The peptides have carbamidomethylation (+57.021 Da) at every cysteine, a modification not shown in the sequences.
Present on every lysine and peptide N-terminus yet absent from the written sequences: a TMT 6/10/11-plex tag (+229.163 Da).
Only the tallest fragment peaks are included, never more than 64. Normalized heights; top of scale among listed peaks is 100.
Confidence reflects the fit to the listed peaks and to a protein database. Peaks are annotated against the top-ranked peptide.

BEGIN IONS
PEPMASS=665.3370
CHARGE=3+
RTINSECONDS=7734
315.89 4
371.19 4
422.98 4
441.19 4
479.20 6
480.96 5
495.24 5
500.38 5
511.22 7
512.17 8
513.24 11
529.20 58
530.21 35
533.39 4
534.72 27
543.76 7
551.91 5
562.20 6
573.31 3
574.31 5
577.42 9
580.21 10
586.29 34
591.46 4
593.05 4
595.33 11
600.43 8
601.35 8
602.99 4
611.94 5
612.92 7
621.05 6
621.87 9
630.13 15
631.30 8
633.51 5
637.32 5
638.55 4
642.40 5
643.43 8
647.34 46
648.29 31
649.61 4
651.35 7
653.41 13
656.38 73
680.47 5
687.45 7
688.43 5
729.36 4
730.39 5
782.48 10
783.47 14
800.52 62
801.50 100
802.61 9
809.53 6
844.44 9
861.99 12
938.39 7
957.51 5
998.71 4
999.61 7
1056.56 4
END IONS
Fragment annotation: y4 = 533.39, y5 = 680.47, y6 = 809.53, y7 = 938.39, b5 = 844.44, b6 = 957.51, b7 = 1056.56, b7++ = 529.20, b12++ = 861.99
Top hit: NQWGEIVEEFNFPR [strong, 90%]
Calculated monoisotopic mass: 1992.9897 Da
Error: -0.2 ppm
Matched intensity: 13%
Bonds covered: 7 of 13
Protein's organism: Homo sapiens
Precursor neutral mass: 1992.989 Da
Order not shown by the fragments: N1-E5, N11-F12, P13-R14

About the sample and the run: The sample was sourced from Homo sapiens. Conditions of this sample: fraction: 5. Protease for the digest: trypsin. The mass spectrometer used was Orbitrap Fusion Lumos, with CID as the fragmentation method. Fragment masses are of low resolution, good to about 0.5 m/z.